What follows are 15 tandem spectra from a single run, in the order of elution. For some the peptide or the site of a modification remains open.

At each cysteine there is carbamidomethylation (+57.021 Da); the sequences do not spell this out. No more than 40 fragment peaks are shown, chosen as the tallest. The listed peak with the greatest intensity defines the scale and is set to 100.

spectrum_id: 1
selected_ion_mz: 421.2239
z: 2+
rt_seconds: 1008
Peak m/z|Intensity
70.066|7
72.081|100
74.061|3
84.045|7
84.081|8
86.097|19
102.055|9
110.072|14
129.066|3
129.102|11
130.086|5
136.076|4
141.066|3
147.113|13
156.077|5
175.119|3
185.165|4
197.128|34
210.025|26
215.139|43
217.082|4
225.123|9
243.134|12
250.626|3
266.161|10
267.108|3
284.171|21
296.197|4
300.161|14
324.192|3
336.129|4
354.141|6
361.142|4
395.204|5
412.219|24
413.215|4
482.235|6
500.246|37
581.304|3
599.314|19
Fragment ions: 147.11 is y1, 284.17 is y2, 413.22 is y3, 500.25 is y4, 250.63 is y4²⁺, 599.31 is y5, 300.16 is y5²⁺, 243.13 is b2, 129.10 is y1-H2O, 130.09 is y1-NH3, 266.16 is y2-H2O, 395.20 is y3-H2O, 482.24 is y4-H2O, 581.30 is y5-H2O, 225.12 is b2-H2O, 324.19 is b3-H2O, 102.06 is a1, 215.14 is a2, 412.22 is prec-H2O²⁺, 217.08 is int(SE), 267.11 is int(EH), 336.13 is int(SEH-H2O), 354.14 is int(SEH), 72.08 is imm. V, 84.05 is imm. E-H2O, 84.08 is imm. K-NH3, 86.10 is imm. L/I, 110.07 is imm. H
Peptide matches:
- ELVSEHK 90%

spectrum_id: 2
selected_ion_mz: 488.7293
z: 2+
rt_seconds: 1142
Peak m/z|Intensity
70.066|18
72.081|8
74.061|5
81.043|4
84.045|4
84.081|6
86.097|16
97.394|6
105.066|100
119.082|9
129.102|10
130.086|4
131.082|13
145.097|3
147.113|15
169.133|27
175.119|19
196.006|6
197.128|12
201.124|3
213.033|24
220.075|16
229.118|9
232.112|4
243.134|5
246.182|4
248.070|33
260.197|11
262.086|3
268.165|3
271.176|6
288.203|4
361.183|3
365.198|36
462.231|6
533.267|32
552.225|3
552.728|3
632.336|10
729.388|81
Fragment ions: 175.12 is y1, 361.18 is y3, 462.23 is y4, 533.27 is y5, 632.34 is y6, 729.39 is y7, 365.20 is y7²⁺, 248.07 is b2, 220.08 is a2, 169.13 is int(PV-CO), 197.13 is int(PV), 268.17 is int(PVA), 70.07 is imm. P, 72.08 is imm. V, 74.06 is imm. T, 84.05 is imm. E-H2O
Peptide matches:
- SCPVATGER 95%

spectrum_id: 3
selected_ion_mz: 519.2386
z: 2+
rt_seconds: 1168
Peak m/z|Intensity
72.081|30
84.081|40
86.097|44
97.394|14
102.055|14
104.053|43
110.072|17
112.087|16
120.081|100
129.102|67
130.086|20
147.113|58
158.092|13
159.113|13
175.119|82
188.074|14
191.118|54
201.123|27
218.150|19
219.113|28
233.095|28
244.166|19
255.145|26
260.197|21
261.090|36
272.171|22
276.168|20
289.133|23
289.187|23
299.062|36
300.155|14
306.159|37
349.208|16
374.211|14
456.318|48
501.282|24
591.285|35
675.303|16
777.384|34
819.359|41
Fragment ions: 175.12 is y1, 675.30 is y6, 819.36 is y8, 219.11 is b2, 158.09 is y1-NH3, 191.12 is a2, 102.06 is imm. E, 112.09 is imm. R-NH3, 120.08 is imm. F
Peptide matches:
- FAGSGAEENR 35%

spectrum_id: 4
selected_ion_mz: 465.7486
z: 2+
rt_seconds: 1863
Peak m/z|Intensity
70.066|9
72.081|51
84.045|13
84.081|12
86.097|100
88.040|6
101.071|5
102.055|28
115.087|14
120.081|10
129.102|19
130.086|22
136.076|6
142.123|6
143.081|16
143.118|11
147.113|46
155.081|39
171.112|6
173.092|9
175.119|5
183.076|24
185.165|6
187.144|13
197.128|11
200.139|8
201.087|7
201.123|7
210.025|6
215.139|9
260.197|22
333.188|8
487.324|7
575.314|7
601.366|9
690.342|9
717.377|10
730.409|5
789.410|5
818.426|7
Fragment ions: 147.11 is y1, 260.20 is y2, 487.32 is y4, 601.37 is y5, 730.41 is y6, 201.09 is b2, 129.10 is y1-H2O, 130.09 is y1-NH3, 183.08 is b2-H2O, 102.06 is a1, 173.09 is a2, 84.05 is imm. E-H2O, 84.08 is imm. K-NH3, 86.10 is imm. L/I
Peptide matches:
- EAENNLLK 90%

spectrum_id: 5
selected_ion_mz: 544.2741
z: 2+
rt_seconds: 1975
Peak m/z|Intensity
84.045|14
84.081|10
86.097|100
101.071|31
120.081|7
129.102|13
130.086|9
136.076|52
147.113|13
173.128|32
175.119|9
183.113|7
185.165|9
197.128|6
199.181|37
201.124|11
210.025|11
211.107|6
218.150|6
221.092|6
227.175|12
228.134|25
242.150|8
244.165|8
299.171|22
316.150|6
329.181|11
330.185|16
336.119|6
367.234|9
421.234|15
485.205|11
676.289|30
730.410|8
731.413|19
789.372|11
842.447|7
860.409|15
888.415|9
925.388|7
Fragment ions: 175.12 is y1, 676.29 is y6, 789.37 is y7, 860.41 is y8, 228.13 is b2, 299.17 is b3, 211.11 is b2-NH3, 242.15 is int(ALG), 84.05 is imm. E-H2O, 86.10 is imm. L/I
Peptide matches:
- LNALGEEEGR 70%

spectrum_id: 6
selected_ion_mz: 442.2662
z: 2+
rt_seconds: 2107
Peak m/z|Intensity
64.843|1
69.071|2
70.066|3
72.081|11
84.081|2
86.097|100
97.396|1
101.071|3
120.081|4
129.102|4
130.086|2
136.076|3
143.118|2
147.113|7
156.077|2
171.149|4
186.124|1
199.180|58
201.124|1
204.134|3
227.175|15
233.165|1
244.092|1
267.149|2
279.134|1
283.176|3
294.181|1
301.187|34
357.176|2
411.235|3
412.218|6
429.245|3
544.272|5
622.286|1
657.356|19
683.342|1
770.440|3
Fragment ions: 147.11 is y1, 204.13 is y2, 301.19 is y3, 429.25 is y4, 544.27 is y5, 657.36 is y6, 770.44 is y7, 227.18 is b2, 129.10 is y1-H2O, 130.09 is y1-NH3, 186.12 is y2-H2O, 283.18 is y3-H2O, 411.24 is y4-H2O, 412.22 is y4-NH3, 199.18 is a2, 244.09 is int(DQ), 357.18 is int(LDQ), 70.07 is imm. P, 84.08 is imm. K-NH3, 86.10 is imm. L/I, 101.07 is imm. Q
Peptide matches:
- IILDQPGK 99%

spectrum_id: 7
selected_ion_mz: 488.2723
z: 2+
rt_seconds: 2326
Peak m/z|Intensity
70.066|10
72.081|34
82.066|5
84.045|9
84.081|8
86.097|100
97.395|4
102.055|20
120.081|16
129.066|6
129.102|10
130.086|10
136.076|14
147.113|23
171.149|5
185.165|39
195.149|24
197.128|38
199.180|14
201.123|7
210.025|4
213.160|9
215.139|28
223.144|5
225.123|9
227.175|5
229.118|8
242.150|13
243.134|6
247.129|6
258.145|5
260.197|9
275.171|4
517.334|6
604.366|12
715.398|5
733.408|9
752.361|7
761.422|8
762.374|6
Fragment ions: 147.11 is y1, 260.20 is y2, 517.33 is y5, 604.37 is y6, 733.41 is y7, 243.13 is b2, 129.10 is y1-H2O, 130.09 is y1-NH3, 715.40 is y7-H2O, 225.12 is b2-H2O, 102.06 is a1, 215.14 is a2, 199.18 is int(LI-CO), 201.12 is int(SL), 227.18 is int(LI), 258.15 is int(GSL), 84.05 is imm. E-H2O, 84.08 is imm. K-NH3, 86.10 is imm. L/I
Peptide matches:
- EIESGSLIK 95%

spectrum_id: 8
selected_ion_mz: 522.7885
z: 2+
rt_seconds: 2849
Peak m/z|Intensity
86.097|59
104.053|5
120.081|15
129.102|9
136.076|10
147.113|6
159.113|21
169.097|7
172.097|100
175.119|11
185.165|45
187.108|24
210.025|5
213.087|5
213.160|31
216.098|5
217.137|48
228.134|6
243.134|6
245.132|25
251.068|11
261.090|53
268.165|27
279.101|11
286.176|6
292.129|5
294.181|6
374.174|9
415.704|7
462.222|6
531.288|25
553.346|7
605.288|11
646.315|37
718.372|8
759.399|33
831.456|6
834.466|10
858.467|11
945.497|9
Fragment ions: 175.12 is y1, 531.29 is y5, 646.32 is y6, 759.40 is y7, 858.47 is y8, 945.50 is y9, 187.11 is b2, 286.18 is b3, 169.10 is b2-H2O, 268.17 is b3-H2O, 159.11 is a2, 228.13 is int(GGL), 86.10 is imm. L/I
Peptide matches:
- VSVLDGGLER 98%

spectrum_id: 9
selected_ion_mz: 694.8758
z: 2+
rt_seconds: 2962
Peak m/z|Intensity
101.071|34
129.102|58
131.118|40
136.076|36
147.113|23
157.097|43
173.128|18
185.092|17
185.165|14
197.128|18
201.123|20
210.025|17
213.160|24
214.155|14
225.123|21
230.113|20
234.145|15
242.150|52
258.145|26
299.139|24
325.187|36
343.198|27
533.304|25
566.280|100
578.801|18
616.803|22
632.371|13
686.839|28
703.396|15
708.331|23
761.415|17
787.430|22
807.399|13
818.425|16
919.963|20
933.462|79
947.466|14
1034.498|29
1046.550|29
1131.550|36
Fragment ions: none made
Peptide matches: unidentified

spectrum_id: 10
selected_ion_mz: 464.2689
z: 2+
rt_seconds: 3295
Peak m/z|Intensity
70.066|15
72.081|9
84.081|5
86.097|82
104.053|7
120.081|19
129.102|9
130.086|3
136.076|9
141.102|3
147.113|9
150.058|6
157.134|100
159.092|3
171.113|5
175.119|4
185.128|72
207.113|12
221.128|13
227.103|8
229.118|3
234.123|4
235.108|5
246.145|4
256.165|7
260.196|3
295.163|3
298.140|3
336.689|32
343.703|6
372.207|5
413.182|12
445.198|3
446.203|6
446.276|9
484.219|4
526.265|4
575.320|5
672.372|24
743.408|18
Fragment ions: 147.11 is y1, 260.20 is y2, 446.28 is y3, 575.32 is y4, 672.37 is y5, 336.69 is y5²⁺, 743.41 is y6, 372.21 is y6²⁺, 185.13 is b2, 256.17 is b3, 129.10 is y1-H2O, 130.09 is y1-NH3, 157.13 is a2, 227.10 is int(PE), 298.14 is int(APE), 413.18 is int(PEW), 484.22 is int(APEW), 526.27 is int(PEWI), 70.07 is imm. P, 84.08 is imm. K-NH3, 86.10 is imm. L/I, 159.09 is imm. W
Peptide matches:
- ALAPEWIK 90%

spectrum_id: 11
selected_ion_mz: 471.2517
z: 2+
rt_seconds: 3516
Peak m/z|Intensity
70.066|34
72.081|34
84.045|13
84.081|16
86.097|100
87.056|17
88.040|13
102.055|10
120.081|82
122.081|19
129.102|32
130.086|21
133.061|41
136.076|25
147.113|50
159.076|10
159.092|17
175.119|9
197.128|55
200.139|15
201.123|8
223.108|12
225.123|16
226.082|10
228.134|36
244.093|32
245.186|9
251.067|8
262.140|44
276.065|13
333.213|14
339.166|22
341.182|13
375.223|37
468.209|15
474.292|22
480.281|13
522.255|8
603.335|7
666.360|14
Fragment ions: 147.11 is y1, 262.14 is y2, 375.22 is y3, 474.29 is y4, 603.34 is y5, 225.12 is b2, 339.17 is b3, 468.21 is b4, 129.10 is y1-H2O, 130.09 is y1-NH3, 84.05 is a1, 197.13 is a2, 200.14 is int(LN-CO), 226.08 is int(NE-H2O), 228.13 is int(LN), 244.09 is int(NE), 72.08 is imm. V, 84.08 is imm. K-NH3, 86.10 is imm. L/I, 87.06 is imm. N, 88.04 is imm. D, 102.06 is imm. E
Peptide matches:
- (pyro)-QLNEVLDK 95%

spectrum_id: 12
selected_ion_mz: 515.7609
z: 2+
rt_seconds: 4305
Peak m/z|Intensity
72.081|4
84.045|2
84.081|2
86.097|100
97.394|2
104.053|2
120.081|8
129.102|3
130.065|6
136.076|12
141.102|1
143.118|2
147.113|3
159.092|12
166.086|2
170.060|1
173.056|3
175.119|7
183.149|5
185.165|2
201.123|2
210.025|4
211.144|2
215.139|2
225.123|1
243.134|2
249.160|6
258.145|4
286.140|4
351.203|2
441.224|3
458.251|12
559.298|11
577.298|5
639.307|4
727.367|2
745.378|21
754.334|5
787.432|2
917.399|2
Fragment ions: 175.12 is y1, 458.25 is y3, 559.30 is y4, 745.38 is y5, 173.06 is b2, 286.14 is b3, 441.22 is y3-NH3, 727.37 is y5-H2O, 258.15 is a3, 86.10 is imm. L/I, 159.09 is imm. W
Peptide matches:
- DGIWTPWR 80%

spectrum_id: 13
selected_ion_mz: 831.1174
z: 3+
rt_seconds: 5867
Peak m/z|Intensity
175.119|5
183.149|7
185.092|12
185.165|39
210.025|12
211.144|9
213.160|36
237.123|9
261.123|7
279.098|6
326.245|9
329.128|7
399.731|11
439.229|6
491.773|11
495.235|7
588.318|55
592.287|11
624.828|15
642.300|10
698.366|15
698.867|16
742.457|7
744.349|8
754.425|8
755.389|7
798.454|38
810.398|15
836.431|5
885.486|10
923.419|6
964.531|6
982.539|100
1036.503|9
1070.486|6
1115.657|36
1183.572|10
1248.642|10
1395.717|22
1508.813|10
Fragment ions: none made
Peptide matches: no reliable match
Several fragments fit a peptide of similar m/z: VIIYQHPPWNFIPSPLPACIK, 3+, precursor 830.78. Ions: 213.16 is b2, 326.25 is b3, 588.32 is y5, 754.43 is b6, 798.45 is y7, 885.49 is y8, 982.54 is y9, 1395.72 is b11, 1508.81 is b12

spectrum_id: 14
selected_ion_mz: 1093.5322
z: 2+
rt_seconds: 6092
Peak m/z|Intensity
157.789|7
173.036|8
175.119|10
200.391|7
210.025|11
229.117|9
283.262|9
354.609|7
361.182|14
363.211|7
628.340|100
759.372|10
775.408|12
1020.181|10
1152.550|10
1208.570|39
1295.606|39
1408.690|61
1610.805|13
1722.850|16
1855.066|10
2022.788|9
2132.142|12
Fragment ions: none made
Peptide matches: unidentified

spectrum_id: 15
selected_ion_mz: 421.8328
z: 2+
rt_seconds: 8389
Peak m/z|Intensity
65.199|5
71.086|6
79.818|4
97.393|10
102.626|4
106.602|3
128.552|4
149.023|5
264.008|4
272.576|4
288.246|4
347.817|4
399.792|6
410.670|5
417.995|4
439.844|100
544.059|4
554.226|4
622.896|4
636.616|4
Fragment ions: none made
Peptide matches: no confident match

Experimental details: The biological material was derived from Porites lobata. Recorded for this sample: material: coral fragment; extract: host S9 post-mitochondrial protein fraction, tryptic digest. The enzyme used for digestion was trypsin. The fragmentation method was HCD, and the measurements were made on Q Exactive.